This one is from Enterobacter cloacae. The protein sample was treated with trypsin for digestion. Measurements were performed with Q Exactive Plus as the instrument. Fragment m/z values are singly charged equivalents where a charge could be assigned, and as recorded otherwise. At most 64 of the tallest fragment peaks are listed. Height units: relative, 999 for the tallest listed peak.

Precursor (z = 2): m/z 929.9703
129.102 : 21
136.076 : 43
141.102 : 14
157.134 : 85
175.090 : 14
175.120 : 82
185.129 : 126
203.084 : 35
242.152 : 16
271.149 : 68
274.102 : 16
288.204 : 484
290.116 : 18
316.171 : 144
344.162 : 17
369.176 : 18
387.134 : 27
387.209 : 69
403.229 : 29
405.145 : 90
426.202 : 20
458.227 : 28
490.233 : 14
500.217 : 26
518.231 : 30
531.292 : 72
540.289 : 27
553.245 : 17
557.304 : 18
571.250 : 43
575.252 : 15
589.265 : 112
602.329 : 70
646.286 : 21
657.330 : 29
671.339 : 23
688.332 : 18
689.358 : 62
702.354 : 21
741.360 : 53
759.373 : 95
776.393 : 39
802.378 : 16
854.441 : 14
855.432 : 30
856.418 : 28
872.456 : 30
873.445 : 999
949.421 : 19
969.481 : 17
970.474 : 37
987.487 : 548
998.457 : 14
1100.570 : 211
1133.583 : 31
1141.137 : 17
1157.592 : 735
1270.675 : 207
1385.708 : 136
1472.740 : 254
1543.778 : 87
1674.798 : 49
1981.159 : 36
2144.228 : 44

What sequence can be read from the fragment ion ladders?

The precursor is at m/z 929.9703, its charge is 2+, and its neutral mass is 1857.926 Da.

In the y series, reading runs from the C-terminus and begins at water plus a proton (19.018):
y1 175.120: +156.102 = R
y2 288.204: +113.084 = L/I
y3 403.229: +115.025 = D
y(n) 531.292: +128.063 = perhaps Q, or A + G (order unknown)
y(n) 602.329: +71.037 = A
y(n) 689.358: +87.029 = S
y(n) 776.393: +87.035 = S
y(n) 873.445: +97.052 = P
y(n) 987.487: +114.042 = N
y(n) 1100.570: +113.083 = L/I
y(n) 1157.592: +57.022 = G
y(n) 1270.675: +113.083 = L/I
y(n) 1472.740: +202.065 = perhaps A + M, or D + S (order unknown)
y(n) 1543.778: +71.038 = A
Final y -> MH+: 315.16 = a gap, not read here

b-ion ladder, read starting at the N-terminus, from a single proton (1.007):
b2 185.129: +184.122 = perhaps A + L/I (order unknown)
b3 316.171: +131.042 = M
b4 387.209: +71.038 = A
b6 589.265: +202.056 = perhaps D + S (order unknown)
b7 702.354: +113.089 = L/I
b8 759.373: +57.019 = G
b9 872.456: +113.083 = L/I

Sequence with mass gaps: <gap 184.122>MA<gap 202.056>LGLNPSSA<gap 128.063>DLR. Mass does not tell L from I, so L stands for either.

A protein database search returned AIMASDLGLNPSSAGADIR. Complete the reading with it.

184.122 Da is AI, whose residues add up to 184.121.
202.056 Da is SD, whose residues add up to 202.059.
128.063 Da is GA, whose residues add up to 128.059.
The whole peptide comes to 1857.925 Da, against 1857.926 measured.

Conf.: near certain, 99%
Fragment matches:
mz,ion
175.120,y1
288.204,y2
403.229,y3
531.292,y5
602.329,y6
689.358,y7
776.393,y8
873.445,y9
987.487,y10
1100.570,y11
1157.592,y12
1270.675,y13
1472.740,y15
1543.778,y16
1674.798,y17
185.129,b2
316.171,b3
387.209,b4
589.265,b6
702.354,b7
759.373,b8
872.456,b9
671.339,y7-H2O
855.432,y9-H2O
856.418,y9-NH3
970.474,y10-NH3
571.250,b6-H2O
741.360,b8-H2O
854.441,b9-H2O
969.481,b10-NH3
157.134,a2
175.090,int. MA-CO
203.084,int. MA
274.102,int. ASD
290.116,int. MAS
405.145,int. MASD